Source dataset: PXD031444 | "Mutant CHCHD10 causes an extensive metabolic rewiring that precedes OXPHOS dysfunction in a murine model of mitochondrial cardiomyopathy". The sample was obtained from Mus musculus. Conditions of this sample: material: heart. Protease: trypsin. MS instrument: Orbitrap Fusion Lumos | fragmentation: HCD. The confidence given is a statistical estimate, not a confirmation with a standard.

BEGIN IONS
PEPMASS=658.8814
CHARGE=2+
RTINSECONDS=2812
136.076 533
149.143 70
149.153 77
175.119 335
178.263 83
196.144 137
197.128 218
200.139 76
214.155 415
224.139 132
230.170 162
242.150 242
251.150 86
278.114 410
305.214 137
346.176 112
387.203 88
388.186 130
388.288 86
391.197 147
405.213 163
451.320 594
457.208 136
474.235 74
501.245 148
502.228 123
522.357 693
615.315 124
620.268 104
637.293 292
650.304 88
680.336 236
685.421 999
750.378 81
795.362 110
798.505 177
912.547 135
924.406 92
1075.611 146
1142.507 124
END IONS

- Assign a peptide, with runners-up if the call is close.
  QLYNIYAK(tmtpro)
Chance of being right: 0.99

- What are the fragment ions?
  y1 +K(tmtpro)	451.32
y2 +A	522.36
y3 +Y	685.42
y4 +I	798.51
y5 +N	912.55
y6 +Y	1075.61
b2 +QL	242.15
b3 +Y	405.21
b2-H2O	224.14
b3-H2O	387.20
b3-NH3	388.19
b4-H2O	501.25
b4-NH3	502.23
b5-NH3	615.32
a2	214.16
int(YN)	278.11
int(LYN)	391.20
imm. Y	136.08
intact tag	305.21